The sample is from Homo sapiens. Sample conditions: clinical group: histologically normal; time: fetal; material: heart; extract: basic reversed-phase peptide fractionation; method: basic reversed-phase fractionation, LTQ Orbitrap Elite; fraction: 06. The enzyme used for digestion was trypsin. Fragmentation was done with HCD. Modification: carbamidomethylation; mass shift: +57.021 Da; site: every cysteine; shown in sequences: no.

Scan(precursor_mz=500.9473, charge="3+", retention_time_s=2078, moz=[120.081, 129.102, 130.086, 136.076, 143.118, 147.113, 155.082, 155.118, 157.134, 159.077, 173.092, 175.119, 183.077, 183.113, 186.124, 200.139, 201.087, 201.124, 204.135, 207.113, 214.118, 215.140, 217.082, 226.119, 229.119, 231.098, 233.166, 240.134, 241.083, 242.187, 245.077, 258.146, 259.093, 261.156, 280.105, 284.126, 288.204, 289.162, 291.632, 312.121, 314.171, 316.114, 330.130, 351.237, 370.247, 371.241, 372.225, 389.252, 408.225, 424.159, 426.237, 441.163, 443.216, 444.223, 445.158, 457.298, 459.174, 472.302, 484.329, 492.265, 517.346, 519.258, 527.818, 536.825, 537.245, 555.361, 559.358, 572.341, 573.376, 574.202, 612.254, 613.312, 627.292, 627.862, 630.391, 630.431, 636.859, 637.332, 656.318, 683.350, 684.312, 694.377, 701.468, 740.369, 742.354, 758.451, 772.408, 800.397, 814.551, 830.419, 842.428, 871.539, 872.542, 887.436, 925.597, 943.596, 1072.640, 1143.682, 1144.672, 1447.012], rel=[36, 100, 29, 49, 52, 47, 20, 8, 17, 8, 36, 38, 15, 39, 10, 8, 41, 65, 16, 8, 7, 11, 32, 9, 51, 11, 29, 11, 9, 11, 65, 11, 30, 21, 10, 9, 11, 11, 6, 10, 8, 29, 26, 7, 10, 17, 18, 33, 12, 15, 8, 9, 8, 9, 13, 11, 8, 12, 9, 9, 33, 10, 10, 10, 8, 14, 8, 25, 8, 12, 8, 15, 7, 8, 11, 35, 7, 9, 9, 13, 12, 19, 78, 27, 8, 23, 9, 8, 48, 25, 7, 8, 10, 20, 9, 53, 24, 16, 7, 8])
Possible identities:
1. LDEAEQ(deam)IALKGGKK	low, 50%
2. LDEAEQ(deam)LALKGGKK	low, 50%
Assignments, assuming the first:
y1-H2O	129.102
y1-NH3	130.086
y1	147.113
a2	201.124
b2	229.119
int. EAE-H2O	312.121
int. Q(deam)IA	314.171
int. DEA	316.114
int. EAE	330.130
y7++	351.237
int. ALKG	370.247
y4-H2O	371.241
y4-NH3	372.225
y4	389.252
int. AEQ(deam)I	443.216
int. DEAE	445.158
int. EAEQ(deam)	459.174
y9++	472.302
y5	517.346
y10-H2O++	527.818
y10++	536.825
y11++	572.341
y12-H2O++	627.862
y6	630.431
y12++	636.859
y13++	694.377
y7	701.468
y8	814.551
y9	943.596
y10	1072.640
y11	1143.682